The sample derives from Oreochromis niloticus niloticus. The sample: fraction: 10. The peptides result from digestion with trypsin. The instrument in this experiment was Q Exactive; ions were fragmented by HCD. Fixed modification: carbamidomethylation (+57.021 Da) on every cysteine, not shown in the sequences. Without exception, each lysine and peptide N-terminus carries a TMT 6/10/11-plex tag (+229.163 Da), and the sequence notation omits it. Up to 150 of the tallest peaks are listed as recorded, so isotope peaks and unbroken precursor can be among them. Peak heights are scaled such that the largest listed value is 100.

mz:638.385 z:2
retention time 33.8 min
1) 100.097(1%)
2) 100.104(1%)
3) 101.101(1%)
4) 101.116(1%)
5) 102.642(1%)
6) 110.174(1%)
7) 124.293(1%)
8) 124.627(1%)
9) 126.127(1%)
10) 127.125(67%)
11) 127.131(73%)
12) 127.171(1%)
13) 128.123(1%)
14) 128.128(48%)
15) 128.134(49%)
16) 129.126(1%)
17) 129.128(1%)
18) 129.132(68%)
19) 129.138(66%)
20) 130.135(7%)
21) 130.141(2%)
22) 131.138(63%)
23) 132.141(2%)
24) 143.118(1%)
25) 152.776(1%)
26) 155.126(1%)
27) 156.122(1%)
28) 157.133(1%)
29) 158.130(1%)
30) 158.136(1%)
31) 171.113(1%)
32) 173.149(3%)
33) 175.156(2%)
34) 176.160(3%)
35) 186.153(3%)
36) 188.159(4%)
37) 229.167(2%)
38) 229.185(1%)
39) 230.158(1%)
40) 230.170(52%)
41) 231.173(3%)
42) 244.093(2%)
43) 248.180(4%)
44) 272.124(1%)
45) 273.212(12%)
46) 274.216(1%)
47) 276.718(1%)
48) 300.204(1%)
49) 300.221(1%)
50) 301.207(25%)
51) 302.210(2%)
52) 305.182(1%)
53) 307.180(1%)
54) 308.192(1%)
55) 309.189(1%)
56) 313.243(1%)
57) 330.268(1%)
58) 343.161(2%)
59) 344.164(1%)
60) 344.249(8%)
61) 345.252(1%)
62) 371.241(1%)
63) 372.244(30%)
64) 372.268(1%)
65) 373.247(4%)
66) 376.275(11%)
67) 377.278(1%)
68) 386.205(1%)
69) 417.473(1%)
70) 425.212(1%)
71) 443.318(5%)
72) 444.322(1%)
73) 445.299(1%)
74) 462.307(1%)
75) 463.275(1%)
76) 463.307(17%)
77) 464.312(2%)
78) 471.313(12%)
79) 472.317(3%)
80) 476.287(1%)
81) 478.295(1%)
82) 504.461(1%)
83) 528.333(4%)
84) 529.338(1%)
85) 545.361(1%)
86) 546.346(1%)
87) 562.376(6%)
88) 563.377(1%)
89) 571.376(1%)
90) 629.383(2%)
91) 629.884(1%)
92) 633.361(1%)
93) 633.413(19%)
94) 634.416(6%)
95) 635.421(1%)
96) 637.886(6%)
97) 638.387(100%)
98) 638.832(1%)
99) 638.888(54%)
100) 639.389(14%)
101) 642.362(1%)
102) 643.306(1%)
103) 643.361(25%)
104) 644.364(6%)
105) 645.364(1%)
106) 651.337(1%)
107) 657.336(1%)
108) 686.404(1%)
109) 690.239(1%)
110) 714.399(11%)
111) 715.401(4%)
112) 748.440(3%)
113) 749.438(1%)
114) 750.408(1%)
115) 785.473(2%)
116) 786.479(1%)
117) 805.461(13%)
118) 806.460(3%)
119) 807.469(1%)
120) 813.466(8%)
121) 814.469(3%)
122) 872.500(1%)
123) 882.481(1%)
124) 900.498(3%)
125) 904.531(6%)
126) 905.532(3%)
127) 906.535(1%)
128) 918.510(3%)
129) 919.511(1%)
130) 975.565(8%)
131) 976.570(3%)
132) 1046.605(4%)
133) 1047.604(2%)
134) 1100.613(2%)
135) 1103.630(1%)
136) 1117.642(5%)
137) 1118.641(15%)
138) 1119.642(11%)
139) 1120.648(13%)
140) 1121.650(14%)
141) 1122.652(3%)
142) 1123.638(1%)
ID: AAVGDAVSK
Certainty: near certain, 99%
Other candidates: none
Elemental formula: C50[13C]8H100N12[15N]2O17; Calculated monoisotopic mass: 1274.7600 Da; Share of listed intensity explained: 88%; Backbone bonds with an ion: 8 of 8; Protein: Hemoglobin subunit alpha-B (LOC109201896, A0A669CYL7); Species: Oreochromis niloticus; Precursor neutral mass: 1274.755 Da; Termini: one end was not made by the enzyme
Fragment annotation: 376.275 y1+ +K, 463.307 y2+ +S, 562.376 y3+ +V, 633.413 y4+ +A, 748.440 y5+ +D, 805.461 y6+ +G, 904.531 y7+ +V, 975.565 y8+ +A, 301.207 b1+ +A, 372.244 b2+ +A, 471.313 b3+ +V, 528.333 b4+ +G, 643.361 b5+ +D, 714.399 b6+ +A, 813.466 b7+ +V, 900.498 b8+ +S, 445.299 y2-H2O+, 882.481 b8-H2O+, 273.212 a1+, 344.249 a2+, 443.318 a3+, 686.404 a6+, 785.473 a7+, 872.500 a8+, 629.383 precursor-H2O++, 638.387 precursor++, 143.118 internal AV-CO, 171.113 internal AV, 244.093 internal GDA, 272.124 internal VGD, 343.161 internal AVGD, 230.170 cleaved tag, 126.127 reporter ion, 127.125 reporter ion, 127.131 reporter ion, 128.123 reporter ion, 128.128 reporter ion, 128.134 reporter ion, 129.126 reporter ion, 129.128 reporter ion, 129.132 reporter ion, 129.138 reporter ion, 130.135 reporter ion, 130.141 reporter ion, 131.138 reporter ion, 132.141 reporter ion 13C, 231.173 cleaved tag 13C, 274.216 a1+ 13C, 302.210 b1+ 13C, 344.164 internal AVGD 13C, 345.252 a2+ 13C, 373.247 b2+ 13C, 377.278 y1+ 13C, 444.322 a3+ 13C, 464.312 y2+ 13C, 472.317 b3+ 13C, 529.338 b4+ 13C, 563.377 y3+ 13C, 629.884 precursor-H2O++ 13C, 634.416 y4+ 13C, 635.421 y4+ 13C2, 638.888 precursor++ 13C, 639.389 precursor++ 13C2, 644.364 b5+ 13C, 645.364 b5+ 13C2, 715.401 b6+ 13C, 749.438 y5+ 13C, 786.479 a7+ 13C, 806.460 y6+ 13C, 807.469 y6+ 13C2, 814.469 b7+ 13C, 905.532 y7+ 13C, 906.535 y7+ 13C2, 976.570 y8+ 13C